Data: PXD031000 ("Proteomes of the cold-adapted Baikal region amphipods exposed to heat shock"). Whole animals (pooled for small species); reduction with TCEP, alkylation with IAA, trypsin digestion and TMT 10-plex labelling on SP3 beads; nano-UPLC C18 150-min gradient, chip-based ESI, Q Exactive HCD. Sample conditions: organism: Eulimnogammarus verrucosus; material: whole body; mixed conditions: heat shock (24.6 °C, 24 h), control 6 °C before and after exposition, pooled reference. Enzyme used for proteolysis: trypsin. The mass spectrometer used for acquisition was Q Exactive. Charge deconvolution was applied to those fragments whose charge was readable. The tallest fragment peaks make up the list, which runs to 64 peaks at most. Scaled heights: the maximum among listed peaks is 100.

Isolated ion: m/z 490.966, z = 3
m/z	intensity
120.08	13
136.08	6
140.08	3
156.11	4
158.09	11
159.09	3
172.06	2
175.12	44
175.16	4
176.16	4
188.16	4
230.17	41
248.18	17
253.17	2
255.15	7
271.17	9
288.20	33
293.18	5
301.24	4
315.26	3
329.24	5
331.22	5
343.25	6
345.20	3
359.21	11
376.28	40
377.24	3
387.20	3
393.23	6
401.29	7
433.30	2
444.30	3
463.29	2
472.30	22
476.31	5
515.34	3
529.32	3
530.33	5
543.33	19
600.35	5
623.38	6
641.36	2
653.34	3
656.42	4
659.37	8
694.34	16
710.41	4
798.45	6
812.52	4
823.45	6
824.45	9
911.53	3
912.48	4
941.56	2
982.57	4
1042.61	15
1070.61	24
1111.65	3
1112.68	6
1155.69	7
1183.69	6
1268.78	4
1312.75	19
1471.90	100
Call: [TMT6plex]-ELALREELIR
Match probability: 99%
Molecular formula: C62[13C]4H116N17[15N]O19 | Monoisotopic mass: 1469.8769 Da | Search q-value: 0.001
Fragment assignments: 175.12 [y1 +R] | 288.20 [y2 +I] | 401.29 [y3 +L] | 530.33 [y4 +E] | 659.37 [y5 +E] | 1112.68 [y9] | 359.21 [b1 +[TMT6plex]-E] | 472.30 [b2 +L] | 543.33 [b3 +A] | 656.42 [b4 +L] | 812.52 [b5 +R] | 941.56 [b6 +E] | 1070.61 [b7 +E] | 1183.69 [b8 +L] | 158.09 [y1-NH3] | 271.17 [y2-NH3] | 641.36 [y5-H2O] | 798.45 [y6-NH3] | 911.53 [y7-NH3] | 982.57 [y8-NH3] | 331.22 [a1] | 444.30 [a2] | 515.34 [a3] | 1042.61 [a7] | 1155.69 [a8] | 230.17 [tag ion]